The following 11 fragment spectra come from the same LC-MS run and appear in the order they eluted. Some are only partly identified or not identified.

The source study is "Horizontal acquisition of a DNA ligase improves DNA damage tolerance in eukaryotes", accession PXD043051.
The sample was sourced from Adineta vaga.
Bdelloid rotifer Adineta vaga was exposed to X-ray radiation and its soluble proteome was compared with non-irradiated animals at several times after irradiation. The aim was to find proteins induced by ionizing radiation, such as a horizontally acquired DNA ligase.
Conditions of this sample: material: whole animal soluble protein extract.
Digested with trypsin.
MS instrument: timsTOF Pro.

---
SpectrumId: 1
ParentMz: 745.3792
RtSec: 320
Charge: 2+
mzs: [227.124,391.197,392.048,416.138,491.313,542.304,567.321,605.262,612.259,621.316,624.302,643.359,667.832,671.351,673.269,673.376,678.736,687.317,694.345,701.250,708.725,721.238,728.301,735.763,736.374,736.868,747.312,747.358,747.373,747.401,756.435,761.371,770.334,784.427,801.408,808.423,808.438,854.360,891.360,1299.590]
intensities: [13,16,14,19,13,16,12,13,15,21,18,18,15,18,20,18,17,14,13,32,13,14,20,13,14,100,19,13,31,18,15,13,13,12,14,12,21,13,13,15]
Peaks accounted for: -
Peptide matches: unknown

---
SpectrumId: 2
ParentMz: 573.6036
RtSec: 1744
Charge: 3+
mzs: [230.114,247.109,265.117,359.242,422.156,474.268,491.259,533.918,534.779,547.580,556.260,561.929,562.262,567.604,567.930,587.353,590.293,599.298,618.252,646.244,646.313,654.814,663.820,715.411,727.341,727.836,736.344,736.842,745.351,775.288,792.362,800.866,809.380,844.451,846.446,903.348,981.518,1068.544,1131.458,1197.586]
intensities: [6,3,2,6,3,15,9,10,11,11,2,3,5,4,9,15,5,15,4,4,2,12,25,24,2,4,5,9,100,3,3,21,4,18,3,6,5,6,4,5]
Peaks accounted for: y3 (359.242), y4 (474.268), y5 (587.353), y6 (715.411), y7 (844.451), y8 (981.518), y8++ (491.259), y9 (1068.544), y9++ (534.779), y10 (1197.586), y10++ (599.298), y11++ (663.820), y12++ (745.351), y13++ (809.380), b2 (230.114), y10-H2O++ (590.293), y11-H2O++ (654.814), y12-H2O++ (736.344), y12-NH3++ (736.842), y13-NH3++ (800.866), precursor-H2O+++ (567.604), precursor-NH3+++ (567.930), int. YEE (422.156)
Peptide matches:
* TQYEESHEQIDALR, 75%

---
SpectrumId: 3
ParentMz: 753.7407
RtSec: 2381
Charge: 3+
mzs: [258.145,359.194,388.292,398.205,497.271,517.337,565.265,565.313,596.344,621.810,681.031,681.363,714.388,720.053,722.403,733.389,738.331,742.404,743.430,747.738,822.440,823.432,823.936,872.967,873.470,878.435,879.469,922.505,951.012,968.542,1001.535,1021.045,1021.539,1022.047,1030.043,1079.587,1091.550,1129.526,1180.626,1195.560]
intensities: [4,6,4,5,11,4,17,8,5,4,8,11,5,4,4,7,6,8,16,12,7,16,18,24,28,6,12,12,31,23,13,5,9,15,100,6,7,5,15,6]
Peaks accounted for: y3 (388.292), y4 (517.337), y8 (968.542), y10 (1180.626), y14++ (823.432), y15++ (872.967), y16++ (922.505), y17++ (951.012), y18++ (1001.535), y19++ (1030.043), y20+++ (720.053), b3 (258.145), b4 (359.194), b11 (1079.587), y19-H2O++ (1021.045), y19-NH3++ (1021.539), b5-H2O (398.205), b6-H2O (497.271), b7-H2O (596.344), precursor-H2O+++ (747.738), y14++ M+1 (823.936), y15++ M+1 (873.470), y19-NH3++ M+1 (1022.047)
Peptide matches:
* TVGTGVVTNLHPDPAPE[Carbamidomethyl]ELKK, 20%
* TVGTGVVTNLHPD[Carbamidomethyl]PAPEELKK, 10%
The doubt is over which residue is modified.

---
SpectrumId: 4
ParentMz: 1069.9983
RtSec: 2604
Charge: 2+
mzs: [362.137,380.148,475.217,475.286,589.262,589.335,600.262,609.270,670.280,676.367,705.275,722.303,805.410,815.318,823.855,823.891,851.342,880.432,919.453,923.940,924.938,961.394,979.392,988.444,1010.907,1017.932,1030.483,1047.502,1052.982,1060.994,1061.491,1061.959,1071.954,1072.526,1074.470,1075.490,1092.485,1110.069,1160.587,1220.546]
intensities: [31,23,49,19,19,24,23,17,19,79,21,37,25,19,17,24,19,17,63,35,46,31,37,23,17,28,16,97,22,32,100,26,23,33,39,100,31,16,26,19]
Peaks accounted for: -
Peptide matches: not identified

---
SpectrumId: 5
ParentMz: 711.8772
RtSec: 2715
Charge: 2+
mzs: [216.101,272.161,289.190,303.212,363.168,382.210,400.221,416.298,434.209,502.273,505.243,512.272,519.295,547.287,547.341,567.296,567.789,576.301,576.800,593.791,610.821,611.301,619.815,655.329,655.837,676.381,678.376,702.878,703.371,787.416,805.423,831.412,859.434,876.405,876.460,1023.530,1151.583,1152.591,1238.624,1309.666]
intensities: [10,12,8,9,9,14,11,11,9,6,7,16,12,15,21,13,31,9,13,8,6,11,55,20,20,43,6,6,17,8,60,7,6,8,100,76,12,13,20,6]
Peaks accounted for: -
Peptide matches: no confident match

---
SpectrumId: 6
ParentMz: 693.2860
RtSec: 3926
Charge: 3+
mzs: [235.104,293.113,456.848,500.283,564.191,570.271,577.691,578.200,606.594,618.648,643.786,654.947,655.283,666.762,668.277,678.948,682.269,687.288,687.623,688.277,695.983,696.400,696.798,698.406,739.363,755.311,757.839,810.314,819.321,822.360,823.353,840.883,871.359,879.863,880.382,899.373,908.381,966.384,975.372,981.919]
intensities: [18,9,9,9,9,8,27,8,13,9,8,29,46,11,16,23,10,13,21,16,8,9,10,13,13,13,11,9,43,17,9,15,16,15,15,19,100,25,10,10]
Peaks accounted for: y12++ (757.839), y13++ (822.360), y14++ (879.863), y15++ (908.381), y16++ (981.919), y16+++ (654.947), b5 (564.191), b10++ (577.691), b14++ (819.321), b16++ (966.384), y14-NH3++ (871.359), y15-H2O++ (899.373), b14-H2O++ (810.314), a2 (235.104), precursor-H2O+++ (687.288), precursor-NH3+++ (687.623), int. EY (293.113), y16+++ M+1 (655.283)
Peptide matches:
* DFGDETQAHDQLLEYMK, carrying a calcium ion in place of two protons (+37.947 Da) at an undetermined site, 90%

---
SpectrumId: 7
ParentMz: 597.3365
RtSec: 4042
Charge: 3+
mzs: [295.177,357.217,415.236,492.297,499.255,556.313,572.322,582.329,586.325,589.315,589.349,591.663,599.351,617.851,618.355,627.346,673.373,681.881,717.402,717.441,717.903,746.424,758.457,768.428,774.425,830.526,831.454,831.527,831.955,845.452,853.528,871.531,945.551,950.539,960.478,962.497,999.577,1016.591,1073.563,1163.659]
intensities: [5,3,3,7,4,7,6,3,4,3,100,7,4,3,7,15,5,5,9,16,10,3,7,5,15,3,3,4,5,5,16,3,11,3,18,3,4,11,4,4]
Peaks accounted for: y4 (492.297), y5 (589.349), y5++ (295.177), y6 (717.441), y7 (830.526), y8 (945.551), y9 (1016.591), y10 (1163.659), y10++ (582.329), y11++ (617.851), y12++ (681.881), y13++ (717.402), y15++ (831.454), b3 (357.217), b5 (556.313), b6 (627.346), b7 (774.425), b8 (845.452), b9 (960.478), b10 (1073.563), y5-NH3 (572.322), y12-NH3++ (673.373), a6 (599.351), a7 (746.424), precursor-NH3+++ (591.663), y13++ M+1 (717.903), y15++ M+1 (831.955)
Peptide matches:
* KDIAQAFADLKPGFVR[Methyl], 85%
Intensity explained: 81%
Bond coverage: 11 of 15

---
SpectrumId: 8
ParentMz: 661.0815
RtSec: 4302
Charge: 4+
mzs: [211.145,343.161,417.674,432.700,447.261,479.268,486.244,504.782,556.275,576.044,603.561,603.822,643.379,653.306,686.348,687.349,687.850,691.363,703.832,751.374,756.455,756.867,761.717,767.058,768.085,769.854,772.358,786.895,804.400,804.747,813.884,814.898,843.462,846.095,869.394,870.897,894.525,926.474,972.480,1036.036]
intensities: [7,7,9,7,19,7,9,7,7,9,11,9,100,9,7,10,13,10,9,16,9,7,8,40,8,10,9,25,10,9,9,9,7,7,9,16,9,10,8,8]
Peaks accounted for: y5 (447.261), y7 (643.379), y8 (756.455), y10++ (504.782), y13++ (687.349), y14++ (751.374), y15++ (786.895), y19++ (1036.036), y21+++ (767.058), b3 (343.161), int. IP (211.145), y13++ M+1 (687.850)
Peptide matches:
* DVQPMKEQLAQSMFDHIPVGVGSK, 85%
* DVQPMKEQLAQAM[Oxidation]FDHIPVGVGSK, 5%
Intensity explained: 51%
Bond coverage: 9 of 23

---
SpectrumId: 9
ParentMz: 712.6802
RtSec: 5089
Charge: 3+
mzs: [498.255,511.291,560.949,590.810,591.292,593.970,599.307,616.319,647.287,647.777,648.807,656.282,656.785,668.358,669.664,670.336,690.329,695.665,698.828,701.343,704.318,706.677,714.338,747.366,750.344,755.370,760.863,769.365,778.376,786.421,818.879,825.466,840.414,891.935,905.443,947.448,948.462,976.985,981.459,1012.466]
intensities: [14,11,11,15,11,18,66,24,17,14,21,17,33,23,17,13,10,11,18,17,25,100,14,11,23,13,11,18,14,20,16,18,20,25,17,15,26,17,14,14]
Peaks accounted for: y3 (498.255), y4 (599.307), y6 (825.466), y11++ (747.366), y12++ (840.414), y14++ (947.448), y15+++ (669.664), b10++ (656.282), b12++ (769.365), b15++ (981.459), b10-H2O++ (647.287), b10-NH3++ (647.777), b11-NH3++ (704.318), b12-NH3++ (760.863), precursor-H2O+++ (706.677)
Peptide matches:
* EIDVWFKPEEILTWHR + a calcium ion in place of two protons (+37.947 Da) (site open), 40%

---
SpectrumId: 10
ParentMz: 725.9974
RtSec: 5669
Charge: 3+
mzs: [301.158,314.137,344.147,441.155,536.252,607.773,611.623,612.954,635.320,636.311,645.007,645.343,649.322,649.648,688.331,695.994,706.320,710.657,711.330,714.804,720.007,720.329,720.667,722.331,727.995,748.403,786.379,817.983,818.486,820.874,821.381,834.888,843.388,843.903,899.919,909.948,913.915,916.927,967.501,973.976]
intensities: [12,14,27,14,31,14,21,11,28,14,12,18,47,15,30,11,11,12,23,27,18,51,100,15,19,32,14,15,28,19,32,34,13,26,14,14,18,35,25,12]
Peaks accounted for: y5 (536.252), y6 (635.320), y7 (748.403), y15++ (786.379), y16++ (843.388), y17++ (916.927), y17+++ (611.623), y18+++ (649.322), b3 (344.147), y16-NH3++ (834.888), precursor-H2O+++ (720.007), precursor-NH3+++ (720.329), precursor-NH3+++ M+1 (720.667)
Peptide matches:
* DDLFNTNATIVADLVSAC[Carbamidomethyl]AK plus a calcium ion in place of two protons (+37.947 Da), site not determined, 40%

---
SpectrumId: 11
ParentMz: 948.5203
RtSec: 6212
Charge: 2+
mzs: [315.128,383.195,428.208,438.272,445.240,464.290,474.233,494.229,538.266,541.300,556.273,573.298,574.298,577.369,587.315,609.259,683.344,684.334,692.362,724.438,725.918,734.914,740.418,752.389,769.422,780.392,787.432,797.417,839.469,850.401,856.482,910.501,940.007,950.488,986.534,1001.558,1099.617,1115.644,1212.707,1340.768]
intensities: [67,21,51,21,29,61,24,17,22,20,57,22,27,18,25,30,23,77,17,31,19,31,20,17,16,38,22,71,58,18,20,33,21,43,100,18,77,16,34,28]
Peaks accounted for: -
Peptide matches: no peptide assigned